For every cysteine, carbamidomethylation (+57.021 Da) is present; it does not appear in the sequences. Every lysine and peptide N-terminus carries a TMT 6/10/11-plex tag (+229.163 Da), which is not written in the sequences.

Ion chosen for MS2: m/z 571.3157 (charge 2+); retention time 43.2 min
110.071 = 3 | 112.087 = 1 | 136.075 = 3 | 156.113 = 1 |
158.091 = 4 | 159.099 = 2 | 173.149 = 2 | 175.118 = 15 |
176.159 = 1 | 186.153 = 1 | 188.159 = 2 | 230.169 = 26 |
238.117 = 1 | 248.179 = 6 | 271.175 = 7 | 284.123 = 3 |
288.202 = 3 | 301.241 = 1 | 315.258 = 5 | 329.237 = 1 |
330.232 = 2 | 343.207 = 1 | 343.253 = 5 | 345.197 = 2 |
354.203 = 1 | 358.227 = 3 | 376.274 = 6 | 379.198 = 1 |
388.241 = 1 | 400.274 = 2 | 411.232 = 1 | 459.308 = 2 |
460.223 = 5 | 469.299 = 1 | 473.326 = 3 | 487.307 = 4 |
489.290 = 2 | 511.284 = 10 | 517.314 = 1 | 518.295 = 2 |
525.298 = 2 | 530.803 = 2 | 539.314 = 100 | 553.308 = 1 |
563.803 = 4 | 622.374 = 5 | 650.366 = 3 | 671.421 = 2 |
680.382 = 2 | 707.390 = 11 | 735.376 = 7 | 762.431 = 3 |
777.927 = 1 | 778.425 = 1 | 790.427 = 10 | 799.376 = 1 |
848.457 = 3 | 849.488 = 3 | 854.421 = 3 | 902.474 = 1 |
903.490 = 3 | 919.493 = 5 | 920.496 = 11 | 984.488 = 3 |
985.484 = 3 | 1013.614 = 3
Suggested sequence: LGSYGM[Oxidation]IR
Est. probability: 99%
Modifications: oxidation on M6
Formula: C47[13C]4H85N12[15N]O14S
Monoisotopic mass: 1140.6164 Da
Mass error: +0.4 ppm
Share of listed intensity explained: 65%
Bonds covered: 7 of 7
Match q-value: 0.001
Explained peaks: 112.087 is imm. R-NH3, 136.075 is imm. Y, 158.091 is y1-NH3, 175.118 is y1, 230.169 is whole tag, 238.117 is y4-NH3++, 271.175 is y2-NH3, 288.202 is y2, 315.258 is a1, 343.253 is b1, 400.274 is b2, 459.308 is a3, 469.299 is b3-H2O, 487.307 is b3, 539.314 is prec-CH4SO++, 622.374 is a4, 650.366 is b4, 707.390 is b5, 735.376 is y7-CH4SO, 790.427 is b6-CH4SO, 799.376 is y7, 854.421 is b6

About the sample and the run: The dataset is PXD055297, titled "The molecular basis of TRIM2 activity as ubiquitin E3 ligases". The study's record names Homo sapiens and Mus musculus. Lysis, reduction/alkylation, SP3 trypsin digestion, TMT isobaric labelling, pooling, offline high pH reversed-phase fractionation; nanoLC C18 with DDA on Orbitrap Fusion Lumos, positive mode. Conditions of this sample: method: TMT isobaric labelling, high pH reversed-phase fractionation, nanoLC-MS/MS DDA; fraction: fraction 3. The digesting enzyme was trypsin. Precursors were fragmented using HCD.